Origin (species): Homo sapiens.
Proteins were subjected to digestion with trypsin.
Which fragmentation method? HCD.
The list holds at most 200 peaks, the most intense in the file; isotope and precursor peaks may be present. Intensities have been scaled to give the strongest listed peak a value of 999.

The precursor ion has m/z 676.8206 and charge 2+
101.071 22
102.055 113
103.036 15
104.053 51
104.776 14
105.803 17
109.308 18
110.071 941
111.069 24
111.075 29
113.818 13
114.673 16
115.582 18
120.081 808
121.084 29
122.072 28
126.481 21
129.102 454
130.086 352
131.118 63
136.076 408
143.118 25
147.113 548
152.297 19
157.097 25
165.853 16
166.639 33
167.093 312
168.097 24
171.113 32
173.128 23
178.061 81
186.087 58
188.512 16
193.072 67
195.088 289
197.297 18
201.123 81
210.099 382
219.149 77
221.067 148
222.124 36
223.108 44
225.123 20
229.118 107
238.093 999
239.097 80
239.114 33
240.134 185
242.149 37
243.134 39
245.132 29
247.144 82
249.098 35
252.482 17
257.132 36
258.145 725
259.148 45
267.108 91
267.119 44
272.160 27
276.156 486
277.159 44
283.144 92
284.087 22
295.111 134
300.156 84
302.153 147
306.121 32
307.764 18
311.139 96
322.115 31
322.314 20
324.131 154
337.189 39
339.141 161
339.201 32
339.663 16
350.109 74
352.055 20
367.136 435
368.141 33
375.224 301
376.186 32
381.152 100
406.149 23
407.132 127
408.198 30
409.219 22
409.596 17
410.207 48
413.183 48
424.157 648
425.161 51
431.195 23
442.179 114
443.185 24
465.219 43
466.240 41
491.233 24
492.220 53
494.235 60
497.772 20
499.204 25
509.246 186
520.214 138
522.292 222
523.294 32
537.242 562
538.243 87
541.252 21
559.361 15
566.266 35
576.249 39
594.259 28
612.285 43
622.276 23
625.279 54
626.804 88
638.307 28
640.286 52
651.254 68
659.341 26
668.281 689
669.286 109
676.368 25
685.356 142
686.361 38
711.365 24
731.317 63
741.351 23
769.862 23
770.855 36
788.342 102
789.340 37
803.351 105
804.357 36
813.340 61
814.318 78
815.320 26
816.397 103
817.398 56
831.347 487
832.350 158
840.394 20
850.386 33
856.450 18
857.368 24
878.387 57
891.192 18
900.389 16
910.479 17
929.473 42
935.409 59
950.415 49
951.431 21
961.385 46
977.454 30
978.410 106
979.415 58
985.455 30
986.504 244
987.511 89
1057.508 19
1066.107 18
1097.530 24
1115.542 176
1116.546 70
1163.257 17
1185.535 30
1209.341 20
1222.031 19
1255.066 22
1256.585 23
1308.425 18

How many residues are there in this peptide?
It contains 11 residues.

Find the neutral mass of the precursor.
1351.627 Da; that is (m/z − 1.00728) times 2.

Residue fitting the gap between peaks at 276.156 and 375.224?
The interval measures 99.068 and matches valine (V), residue mass 99.068.

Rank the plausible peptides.
[Carbamyl]-GHEGIMYFVEK (99%)

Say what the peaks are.
y1 (147.11); y2 (276.16); y3 (375.22); y4 (522.29); y5 (685.36); y6 (816.40); y7 (929.47); y8 (986.50); y9 (1115.54); y10^2 (626.80); b2 (238.09); b3 (367.14); b4 (424.16); b5 (537.24); b6 (668.28); b7 (831.35); b8 (978.41); y1-H2O (129.10); y1-NH3 (130.09); y2-H2O (258.15); y9-H2O (1097.53); b4-H2O (406.15); b7-H2O (813.34); a2 (210.10); a3 (339.14); a5 (509.25); a6 (640.29); a7 (803.35); a8 (950.42); int. GI-CO (143.12); int. GI (171.11); int. VE-CO (201.12); int. FV-CO (219.15); int. VE (229.12); int. HE-CO (239.11); int. IM (245.13); int. FV (247.14); int. HE-H2O (249.10); int. HE (267.11); int. YF-CO (283.14); int. MY (295.11); int. EGI (300.16); int. GIM (302.15); int. HEG-H2O (306.12); int. YF (311.14); int. HEG (324.13); int. FVE (376.19); int. IMY (408.20); int. YFV (410.21); int. EGIM (431.20); int. MYF (442.18); int. GIMY (465.22); Imm-E (102.06); Imm-M (104.05); Imm-H (110.07); Imm-F (120.08); Imm-Y (136.08); Imm-H isotope (111.08); Imm-F isotope (121.08); b2 isotope (239.10); y2-H2O isotope (259.15); y2 isotope (277.16); b3 isotope (368.14); b4 isotope (425.16); int. MYF isotope (443.19); y4 isotope (523.29); b5 isotope (538.24); b6 isotope (669.29); y5 isotope (686.36); a7 isotope (804.36); y6 isotope (817.40); b7 isotope (832.35); b8 isotope (979.42); y8 isotope (987.51); y9 isotope (1116.55)

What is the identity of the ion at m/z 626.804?
That's y10^2 at m/z 626.804, in other words the last 10 residues (HEGIMYFVEK), charge 2+.

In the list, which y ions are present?
y1, y2, y3, y4, y5, y6, y7, y8, y9 and y10.

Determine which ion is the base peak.
The peak at m/z 238.093 is b2: the first 2 residues (GH), charge 1+.